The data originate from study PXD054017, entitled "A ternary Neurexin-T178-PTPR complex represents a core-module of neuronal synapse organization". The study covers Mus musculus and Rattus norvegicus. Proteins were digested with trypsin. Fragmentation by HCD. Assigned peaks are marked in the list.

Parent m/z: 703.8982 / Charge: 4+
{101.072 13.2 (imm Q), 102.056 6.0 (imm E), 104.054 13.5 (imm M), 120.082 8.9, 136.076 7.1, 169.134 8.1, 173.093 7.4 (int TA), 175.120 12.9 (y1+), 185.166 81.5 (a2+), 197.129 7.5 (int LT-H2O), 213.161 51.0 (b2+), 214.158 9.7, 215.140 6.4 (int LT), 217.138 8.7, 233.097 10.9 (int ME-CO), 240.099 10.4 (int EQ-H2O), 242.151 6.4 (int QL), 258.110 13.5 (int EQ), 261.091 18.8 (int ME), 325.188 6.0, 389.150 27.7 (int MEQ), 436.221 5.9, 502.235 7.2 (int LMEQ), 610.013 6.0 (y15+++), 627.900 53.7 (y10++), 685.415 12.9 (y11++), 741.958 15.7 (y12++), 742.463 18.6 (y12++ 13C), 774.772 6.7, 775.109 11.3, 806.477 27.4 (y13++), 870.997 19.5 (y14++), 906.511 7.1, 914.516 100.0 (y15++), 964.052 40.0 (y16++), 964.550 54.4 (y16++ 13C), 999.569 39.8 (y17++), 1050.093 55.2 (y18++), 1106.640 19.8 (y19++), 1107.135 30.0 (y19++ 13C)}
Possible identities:
#1 VLMEQLTAVSEELDVRKEEVLILR	very high, 99%
Formula: C123H214N32O40S | Calculated mass: 2811.5416 Da | Explained intensity: 91% | Bond coverage: 12 of 23 | Source protein: Unconventional myosin-Va (Myo5a, Q9QYF3) | Taxon: Rattus norvegicus | Observed mass: 2811.564 Da | Residues whose order the peaks leave open: V1-L2, M3-Q5, V15-L23